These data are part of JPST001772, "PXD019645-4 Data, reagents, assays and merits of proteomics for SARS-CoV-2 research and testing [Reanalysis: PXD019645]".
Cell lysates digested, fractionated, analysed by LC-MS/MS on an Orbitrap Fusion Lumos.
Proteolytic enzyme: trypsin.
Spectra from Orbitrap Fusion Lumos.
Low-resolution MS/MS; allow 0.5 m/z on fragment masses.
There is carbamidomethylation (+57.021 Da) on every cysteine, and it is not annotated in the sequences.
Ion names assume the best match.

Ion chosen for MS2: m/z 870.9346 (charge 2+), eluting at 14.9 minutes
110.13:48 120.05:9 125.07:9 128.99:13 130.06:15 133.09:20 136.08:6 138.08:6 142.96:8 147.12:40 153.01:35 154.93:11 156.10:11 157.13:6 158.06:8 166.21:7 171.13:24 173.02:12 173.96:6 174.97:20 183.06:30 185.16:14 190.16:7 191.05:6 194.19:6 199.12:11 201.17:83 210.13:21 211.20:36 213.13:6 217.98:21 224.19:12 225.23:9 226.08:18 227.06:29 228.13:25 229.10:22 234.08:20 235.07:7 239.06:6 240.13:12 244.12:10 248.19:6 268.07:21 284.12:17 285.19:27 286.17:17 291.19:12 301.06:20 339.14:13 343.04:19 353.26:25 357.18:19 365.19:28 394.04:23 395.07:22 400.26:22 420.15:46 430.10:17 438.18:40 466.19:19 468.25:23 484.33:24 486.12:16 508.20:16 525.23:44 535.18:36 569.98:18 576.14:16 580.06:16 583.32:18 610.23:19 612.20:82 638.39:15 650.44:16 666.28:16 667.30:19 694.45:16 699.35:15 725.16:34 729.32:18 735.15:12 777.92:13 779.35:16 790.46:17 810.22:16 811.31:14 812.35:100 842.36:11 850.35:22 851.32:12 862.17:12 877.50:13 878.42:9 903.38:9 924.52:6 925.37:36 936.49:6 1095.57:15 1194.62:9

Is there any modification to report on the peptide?
None.

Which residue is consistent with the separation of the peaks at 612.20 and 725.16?
The spacing of 112.96 matches leucine or isoleucine (L/I), whose residue mass is 113.08.

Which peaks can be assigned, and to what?
147.12 y1 | 217.98 y2 | 365.19 y3 | 525.23 y4 | 612.20 y5 | 725.16 y6 | 812.35 y7 | 925.37 y8 | 1095.57 y10 | 1194.62 y11 | 229.10 b2 | 130.06 y1-NH3 | 508.20 y4-NH3 | 268.07 b3-H2O | 201.17 a2 | 862.17 precursor-H2O^2 | 120.05 Imm-F

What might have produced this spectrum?
1) EVGCTVGLLSLSCFAK (secure, 99%)

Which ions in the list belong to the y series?
y1, y2, y3, y4, y5, y6, y7, y8, y10 and y11.

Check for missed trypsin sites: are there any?
None were missed.

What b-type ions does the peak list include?
b2.